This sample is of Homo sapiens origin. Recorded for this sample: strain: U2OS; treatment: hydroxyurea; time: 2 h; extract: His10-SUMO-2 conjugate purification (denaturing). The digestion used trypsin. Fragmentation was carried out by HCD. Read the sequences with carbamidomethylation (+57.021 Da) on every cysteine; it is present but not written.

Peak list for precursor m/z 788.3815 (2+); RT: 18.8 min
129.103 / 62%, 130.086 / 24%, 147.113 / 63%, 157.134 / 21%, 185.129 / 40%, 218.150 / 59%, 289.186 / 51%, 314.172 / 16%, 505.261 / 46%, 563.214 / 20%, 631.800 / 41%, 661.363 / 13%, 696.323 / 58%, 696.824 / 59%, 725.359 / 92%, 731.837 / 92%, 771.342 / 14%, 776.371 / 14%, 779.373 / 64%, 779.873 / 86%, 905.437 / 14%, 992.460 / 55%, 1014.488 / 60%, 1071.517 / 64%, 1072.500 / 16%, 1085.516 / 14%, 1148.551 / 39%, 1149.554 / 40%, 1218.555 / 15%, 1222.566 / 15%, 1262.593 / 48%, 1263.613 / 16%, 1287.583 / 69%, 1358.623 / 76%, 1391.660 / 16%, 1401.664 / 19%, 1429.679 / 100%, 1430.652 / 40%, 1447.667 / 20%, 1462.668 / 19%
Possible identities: {"IAENGVSERDSEAAK": 0.99}
Modified residues: none
Chemical formula: C63H106N20O27
Precursor mass error: -3.3 ppm
Intensity explained: 79%
Cleavages seen: 10 of 14
Organism: Homo sapiens
Measured neutral mass: 1574.748 Da
Order not fixed by the main ion series: G5-V6, E8-D10, S11-E12
Ions assigned:
129.103 / 62% (y1-H2O), 130.086 / 24% (y1-NH3), 147.113 / 63% (y1), 157.134 / 21% (a2), 185.129 / 40% (b2), 218.150 / 59% (y2), 289.186 / 51% (y3), 314.172 / 16% (b3), 505.261 / 46% (y5), 563.214 / 20% (none), 631.800 / 41% (y12²⁺), 661.363 / 13% (none), 696.323 / 58% (y13²⁺), 696.824 / 59% (y13²⁺ 13C), 725.359 / 92% (none), 731.837 / 92% (y14²⁺), 771.342 / 14% (none), 776.371 / 14% (none), 779.373 / 64% (p-H2O²⁺), 779.873 / 86% (p-NH3²⁺), 905.437 / 14% (y8), 992.460 / 55% (y9), 1014.488 / 60% (none), 1071.517 / 64% (b10), 1072.500 / 16% (none), 1085.516 / 14% (none), 1148.551 / 39% (y11), 1149.554 / 40% (y11 13C), 1218.555 / 15% (none), 1222.566 / 15% (none), 1262.593 / 48% (y12), 1263.613 / 16% (none), 1287.583 / 69% (b12), 1358.623 / 76% (b13), 1391.660 / 16% (y13), 1401.664 / 19% (a14), 1429.679 / 100% (b14), 1430.652 / 40% (none), 1447.667 / 20% (none), 1462.668 / 19% (y14)